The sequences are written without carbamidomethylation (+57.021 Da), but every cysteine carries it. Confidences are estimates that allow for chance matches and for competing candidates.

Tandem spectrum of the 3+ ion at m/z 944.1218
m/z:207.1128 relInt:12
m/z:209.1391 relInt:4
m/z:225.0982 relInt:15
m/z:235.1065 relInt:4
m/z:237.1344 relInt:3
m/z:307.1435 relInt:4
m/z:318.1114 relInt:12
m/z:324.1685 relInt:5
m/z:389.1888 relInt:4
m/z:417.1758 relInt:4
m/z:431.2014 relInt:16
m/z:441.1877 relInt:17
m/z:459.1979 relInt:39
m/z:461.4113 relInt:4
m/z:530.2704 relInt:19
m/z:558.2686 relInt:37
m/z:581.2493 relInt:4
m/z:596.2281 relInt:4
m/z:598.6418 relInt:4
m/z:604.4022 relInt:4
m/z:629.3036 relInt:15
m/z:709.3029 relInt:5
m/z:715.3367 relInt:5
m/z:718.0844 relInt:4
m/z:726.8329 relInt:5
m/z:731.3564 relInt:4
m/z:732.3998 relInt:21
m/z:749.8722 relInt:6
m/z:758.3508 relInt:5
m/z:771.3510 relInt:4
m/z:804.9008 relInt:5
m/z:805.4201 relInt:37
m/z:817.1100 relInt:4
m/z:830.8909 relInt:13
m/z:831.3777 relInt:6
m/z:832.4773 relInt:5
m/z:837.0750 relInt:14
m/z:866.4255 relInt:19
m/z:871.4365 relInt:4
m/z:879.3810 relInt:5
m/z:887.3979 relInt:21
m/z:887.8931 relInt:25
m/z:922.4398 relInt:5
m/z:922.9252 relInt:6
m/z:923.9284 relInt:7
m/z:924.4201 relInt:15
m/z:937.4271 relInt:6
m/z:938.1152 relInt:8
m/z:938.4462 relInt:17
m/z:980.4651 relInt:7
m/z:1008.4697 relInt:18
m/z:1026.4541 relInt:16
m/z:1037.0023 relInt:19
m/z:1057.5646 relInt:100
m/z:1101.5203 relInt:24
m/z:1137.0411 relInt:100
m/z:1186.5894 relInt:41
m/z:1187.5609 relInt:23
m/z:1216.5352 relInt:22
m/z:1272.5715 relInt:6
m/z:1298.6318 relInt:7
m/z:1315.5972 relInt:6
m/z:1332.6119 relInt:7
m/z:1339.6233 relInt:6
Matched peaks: y21++ (1137.0411); y10 (1057.5646); y22++ (1186.5894); b4 (459.1979); b5 (558.2686); b16++ isotope (887.8931); y20++ (1101.5203); y7 (732.3998); b16++ (887.3979); a5 (530.2704); y19++ (1037.0023); b4-H2O (441.1877); precursor-NH3+++ (938.4462); a4 (431.2014); internal SH (225.0982); b6 (629.3036); y23+++ (837.0750); y15++ (830.8909); a2 (207.1128); precursor-H2O+++ (938.1152); y18++ (980.4651); y12 (1332.6119); y24++ (1298.6318); y17++ (923.9284); y12-NH3 (1315.5972); b14++ (749.8722); internal SHV (324.1685); y16-H2O++ (879.3810); b7 (758.3508); y13-H2O++ (715.3367); b2 (235.1065); b8 (871.4365); internal HV-CO (209.1391); internal HV (237.1344)
Rank 1: SFSHVAELLADRGDCDPEVSAALQSR
Confidence: good
Modifications: only the fixed ones
Calculated mass: 2829.3352 Da
Share of listed intensity explained: 71%
Backbone bonds with an ion: 12 of 25

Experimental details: Source organism: Homo sapiens. The proteins had been digested by trypsin. Frag. method: HCD.